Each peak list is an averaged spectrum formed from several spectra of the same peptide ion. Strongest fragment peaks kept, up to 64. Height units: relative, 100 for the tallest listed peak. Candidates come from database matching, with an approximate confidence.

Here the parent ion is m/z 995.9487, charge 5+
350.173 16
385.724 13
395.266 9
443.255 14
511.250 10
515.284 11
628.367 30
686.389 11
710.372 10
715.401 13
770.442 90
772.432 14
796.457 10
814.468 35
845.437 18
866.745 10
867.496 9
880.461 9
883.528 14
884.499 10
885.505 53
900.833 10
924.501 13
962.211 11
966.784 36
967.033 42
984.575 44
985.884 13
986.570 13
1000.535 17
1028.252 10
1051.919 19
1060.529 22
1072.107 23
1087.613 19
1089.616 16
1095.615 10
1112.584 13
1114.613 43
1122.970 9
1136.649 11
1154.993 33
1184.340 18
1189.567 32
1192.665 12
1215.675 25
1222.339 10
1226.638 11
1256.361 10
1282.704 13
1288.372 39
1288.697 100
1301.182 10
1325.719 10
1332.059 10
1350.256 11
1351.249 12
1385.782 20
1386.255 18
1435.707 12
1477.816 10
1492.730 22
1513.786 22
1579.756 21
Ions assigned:
y(38)+++ isotope	1288.697
y(7)	770.442
b(9)	885.505
b(10)	984.575
y(38)+++	1288.372
b(8)	814.468
b(6)	628.367
y(12)	1215.675
y(21)++	1072.107
b(15)	1513.786
y(14)	1385.782
y(10)	1087.613
y(31)+++	1051.919
y(32)+++	1089.616
b(9)++	443.255
y(8)	883.528
b(7)	715.401
y(7)++	385.724
y(26)++	1350.256
b(5)	515.284
b(8)-H2O	796.457
int. PANLD	511.250
y(30)+++	1028.252
b(11)-H2O	1095.615
y(36)+++	1222.339
y(29)++	1477.816
b(9)-H2O	867.496
Potential peptides:
1. GKTDLISVAVEPTDSPVIAQALAGEEIKPGPHKIQGIGAGFIPANLDLK (confidence 90%)
Modifications: none; Formula: C224H368N58O69; Explained intensity: 53%; Bond coverage: 20 of 48; Protein's organism: Escherichia coli

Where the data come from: The biological source of the sample is Escherichia coli. The spectra were recorded with HCD fragmentation.